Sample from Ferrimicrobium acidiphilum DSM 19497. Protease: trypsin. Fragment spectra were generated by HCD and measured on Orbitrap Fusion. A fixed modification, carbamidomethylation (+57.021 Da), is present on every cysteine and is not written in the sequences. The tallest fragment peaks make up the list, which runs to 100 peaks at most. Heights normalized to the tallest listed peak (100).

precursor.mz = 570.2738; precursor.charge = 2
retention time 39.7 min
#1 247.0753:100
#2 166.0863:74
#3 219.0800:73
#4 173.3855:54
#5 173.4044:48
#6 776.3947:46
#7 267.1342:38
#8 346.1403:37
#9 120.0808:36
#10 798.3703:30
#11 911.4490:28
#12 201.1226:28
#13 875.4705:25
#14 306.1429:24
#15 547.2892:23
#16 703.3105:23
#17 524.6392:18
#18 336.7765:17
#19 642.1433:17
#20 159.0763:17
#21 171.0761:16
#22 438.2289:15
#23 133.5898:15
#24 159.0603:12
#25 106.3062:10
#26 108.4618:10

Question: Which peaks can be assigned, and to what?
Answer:
y1 166.0863
y2 267.1342
b2 247.0753
b3 346.1403
b6 703.3105
y3-H2O 306.1429
y5-H2O 547.2892
y7-H2O 776.3947
y8-H2O 875.4705
a2 219.0800
internal GT 159.0763
internal VT 201.1226
immonium F 120.0808

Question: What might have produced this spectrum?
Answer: DMVTQQLGTF
Match confidence: 0.99
Alternatives: none close

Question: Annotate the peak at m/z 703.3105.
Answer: The peak at m/z 703.3105 comes from b6, that is, the first 6 residues (DMVTQQ), charge 1+.